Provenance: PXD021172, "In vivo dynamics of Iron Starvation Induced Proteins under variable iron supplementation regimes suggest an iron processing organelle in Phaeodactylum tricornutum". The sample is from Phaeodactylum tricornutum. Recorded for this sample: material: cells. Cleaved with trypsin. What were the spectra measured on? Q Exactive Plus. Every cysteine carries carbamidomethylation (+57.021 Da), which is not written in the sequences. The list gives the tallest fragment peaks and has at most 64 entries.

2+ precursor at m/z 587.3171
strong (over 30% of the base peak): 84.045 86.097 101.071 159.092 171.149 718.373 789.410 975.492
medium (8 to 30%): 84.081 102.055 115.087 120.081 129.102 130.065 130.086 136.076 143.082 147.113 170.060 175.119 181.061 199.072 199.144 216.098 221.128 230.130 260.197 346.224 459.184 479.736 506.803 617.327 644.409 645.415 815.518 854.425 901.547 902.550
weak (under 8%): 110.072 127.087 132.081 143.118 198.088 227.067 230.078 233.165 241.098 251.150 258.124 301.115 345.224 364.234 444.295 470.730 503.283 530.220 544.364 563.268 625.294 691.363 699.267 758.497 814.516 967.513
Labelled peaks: y1+ +K at 147.113; y2+ +I at 260.197; y4+ +NE at 503.283; y5+ +N at 617.327; y6+ +T at 718.373; y7+ +A at 789.410; y8+ +W at 975.492; b2+ +VV at 199.144; y1-H2O+ at 129.102; y1-NH3+ at 130.086; y8-NH3++ at 479.736; a2+ at 171.149; int. TN-H2O at 198.088; int. TN at 216.098; int. WA-CO at 230.130; int. WA at 258.124; int. TNNE at 459.184; immonium E-H2O at 84.045; immonium K-NH3 at 84.081; immonium L/I at 86.097; immonium E at 102.055; immonium W at 159.092
Candidate: VVWATNNEIK (near certain)
PTMs: none | Chemical formula: C53H84N14O16 | Explained intensity: 57% | Bonds covered: 7 of 9 | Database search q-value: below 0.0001 | Source protein: Coatomer subunit beta' (COPbeta2, B7FZS9) | Residues: 314-323 | Observed mass: 1172.620 Da
Looks chimeric with: AAQSGLTVVAVR (2+, m/z 586.34): b2+ at 143.082; y1+ at 175.119; y3+ at 345.224; y4+ at 444.295; y6+ at 644.409; y8+ at 814.516; y9+ at 901.547